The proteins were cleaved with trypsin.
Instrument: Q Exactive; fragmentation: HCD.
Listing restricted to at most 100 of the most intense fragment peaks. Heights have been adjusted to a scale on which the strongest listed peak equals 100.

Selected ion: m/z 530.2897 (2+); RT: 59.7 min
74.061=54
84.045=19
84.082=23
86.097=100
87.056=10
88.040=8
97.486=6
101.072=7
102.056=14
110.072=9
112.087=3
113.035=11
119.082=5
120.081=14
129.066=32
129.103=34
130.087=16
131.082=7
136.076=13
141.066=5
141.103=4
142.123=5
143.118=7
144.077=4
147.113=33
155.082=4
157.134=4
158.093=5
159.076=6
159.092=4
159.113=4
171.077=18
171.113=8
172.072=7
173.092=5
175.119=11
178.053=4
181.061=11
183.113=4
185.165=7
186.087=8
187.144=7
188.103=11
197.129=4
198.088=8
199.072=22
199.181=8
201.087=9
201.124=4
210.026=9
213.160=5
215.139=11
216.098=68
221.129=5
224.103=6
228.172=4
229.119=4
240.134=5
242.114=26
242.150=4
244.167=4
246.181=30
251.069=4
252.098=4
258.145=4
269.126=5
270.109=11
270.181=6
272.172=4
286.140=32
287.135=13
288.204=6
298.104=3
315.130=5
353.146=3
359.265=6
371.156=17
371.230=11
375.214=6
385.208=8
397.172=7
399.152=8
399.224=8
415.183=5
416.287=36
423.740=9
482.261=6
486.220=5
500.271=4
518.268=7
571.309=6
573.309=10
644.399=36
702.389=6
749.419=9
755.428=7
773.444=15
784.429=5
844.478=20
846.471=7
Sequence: TNAEIDGIVK (prob. 99%)
Modified residues: none
Formula: C45H78N12O17
Precursor error: +3.8 ppm
Matched intensity: 63%
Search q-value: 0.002
Interpreted peaks: [(74.06, "a(1)"), (84.05, "imm. E-H2O"), (84.08, "imm. K-NH3"), (86.10, "imm. L/I"), (87.06, "imm. N"), (88.04, "imm. D"), (102.06, "imm. E"), (129.10, "y(1)-H2O"), (130.09, "y(1)-NH3"), (143.12, "int(GI-CO)"), (147.11, "y(1)"), (158.09, "int(NA-CO)"), (171.11, "int(GI)"), (173.09, "int(AE-CO)"), (185.17, "int(IV-CO)"), (186.09, "int(NA)"), (188.10, "a(2)"), (198.09, "b(2)-H2O"), (199.07, "b(2)-NH3"), (201.09, "int(AE)"), (201.12, "int(ID-CO)"), (213.16, "int(IV)"), (216.10, "b(2)"), (228.17, "y(2)-H2O"), (229.12, "int(ID)"), (246.18, "y(2)"), (269.13, "b(3)-H2O"), (270.11, "b(3)-NH3"), (270.18, "int(GIV)"), (286.14, "int(IDG)"), (287.14, "b(3)"), (315.13, "int(NAE)"), (359.27, "y(3)"), (385.21, "int(DGIV)"), (399.15, "b(4)-NH3"), (399.22, "int(IDGI)"), (415.18, "int(EIDG)"), (416.29, "y(4)"), (644.40, "y(6)"), (755.43, "y(7)-H2O"), (773.44, "y(7)"), (844.48, "y(8)")]